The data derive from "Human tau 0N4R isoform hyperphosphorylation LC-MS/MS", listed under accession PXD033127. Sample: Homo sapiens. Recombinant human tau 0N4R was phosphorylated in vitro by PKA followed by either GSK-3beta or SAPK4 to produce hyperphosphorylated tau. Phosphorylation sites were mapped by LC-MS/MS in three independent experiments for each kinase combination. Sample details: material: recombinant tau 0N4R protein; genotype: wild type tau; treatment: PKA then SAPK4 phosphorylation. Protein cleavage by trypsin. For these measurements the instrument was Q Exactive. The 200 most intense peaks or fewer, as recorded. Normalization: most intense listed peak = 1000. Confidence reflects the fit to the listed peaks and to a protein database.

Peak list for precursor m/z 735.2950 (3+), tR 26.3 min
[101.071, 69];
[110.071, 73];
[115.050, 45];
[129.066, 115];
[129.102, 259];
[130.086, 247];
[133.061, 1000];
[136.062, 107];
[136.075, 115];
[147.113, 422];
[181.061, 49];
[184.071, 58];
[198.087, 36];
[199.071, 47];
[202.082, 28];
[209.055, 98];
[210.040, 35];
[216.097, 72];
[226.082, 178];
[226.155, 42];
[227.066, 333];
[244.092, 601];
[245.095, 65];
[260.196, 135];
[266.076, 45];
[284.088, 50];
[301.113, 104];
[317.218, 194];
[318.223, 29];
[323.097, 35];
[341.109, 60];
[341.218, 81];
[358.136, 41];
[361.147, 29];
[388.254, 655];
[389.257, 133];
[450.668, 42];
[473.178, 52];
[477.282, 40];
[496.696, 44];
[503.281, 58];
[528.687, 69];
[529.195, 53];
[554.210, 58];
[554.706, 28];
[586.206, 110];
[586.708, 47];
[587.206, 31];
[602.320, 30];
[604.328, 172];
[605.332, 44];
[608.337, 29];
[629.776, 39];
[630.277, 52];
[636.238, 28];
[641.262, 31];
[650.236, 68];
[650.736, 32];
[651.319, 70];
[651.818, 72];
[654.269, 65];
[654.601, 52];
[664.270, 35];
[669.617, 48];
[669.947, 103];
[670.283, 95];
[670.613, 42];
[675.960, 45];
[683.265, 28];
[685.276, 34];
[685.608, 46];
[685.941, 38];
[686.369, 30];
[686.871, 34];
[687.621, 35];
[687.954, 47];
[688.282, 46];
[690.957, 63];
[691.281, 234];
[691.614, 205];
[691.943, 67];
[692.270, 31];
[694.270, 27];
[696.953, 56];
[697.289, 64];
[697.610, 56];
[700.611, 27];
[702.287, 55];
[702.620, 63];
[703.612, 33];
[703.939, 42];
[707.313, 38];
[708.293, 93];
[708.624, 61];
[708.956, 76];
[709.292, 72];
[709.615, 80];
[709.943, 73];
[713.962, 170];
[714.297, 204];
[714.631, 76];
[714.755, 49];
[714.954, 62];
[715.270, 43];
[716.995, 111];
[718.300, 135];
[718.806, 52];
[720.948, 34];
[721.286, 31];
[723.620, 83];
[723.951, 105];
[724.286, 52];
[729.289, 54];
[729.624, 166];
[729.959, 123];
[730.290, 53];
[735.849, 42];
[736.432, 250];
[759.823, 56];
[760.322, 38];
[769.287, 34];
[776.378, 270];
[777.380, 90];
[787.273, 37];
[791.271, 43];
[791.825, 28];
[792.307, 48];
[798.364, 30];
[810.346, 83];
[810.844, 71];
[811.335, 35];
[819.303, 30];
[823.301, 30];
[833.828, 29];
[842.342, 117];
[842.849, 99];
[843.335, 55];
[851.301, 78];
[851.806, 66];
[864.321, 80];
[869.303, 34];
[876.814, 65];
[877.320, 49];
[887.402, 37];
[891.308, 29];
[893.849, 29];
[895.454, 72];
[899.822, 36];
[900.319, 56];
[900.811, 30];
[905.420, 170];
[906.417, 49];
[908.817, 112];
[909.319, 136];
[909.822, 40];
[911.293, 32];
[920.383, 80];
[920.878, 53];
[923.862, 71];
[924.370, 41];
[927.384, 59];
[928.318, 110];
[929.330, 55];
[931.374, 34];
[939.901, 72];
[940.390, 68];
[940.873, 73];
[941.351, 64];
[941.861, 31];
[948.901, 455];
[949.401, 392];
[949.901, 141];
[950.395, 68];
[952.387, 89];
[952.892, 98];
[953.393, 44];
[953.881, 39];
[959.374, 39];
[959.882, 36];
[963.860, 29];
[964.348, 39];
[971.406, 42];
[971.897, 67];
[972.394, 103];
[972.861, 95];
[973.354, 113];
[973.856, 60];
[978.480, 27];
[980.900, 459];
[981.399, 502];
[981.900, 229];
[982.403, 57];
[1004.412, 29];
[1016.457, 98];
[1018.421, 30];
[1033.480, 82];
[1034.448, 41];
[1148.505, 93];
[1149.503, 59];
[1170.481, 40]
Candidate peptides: no peptide assigned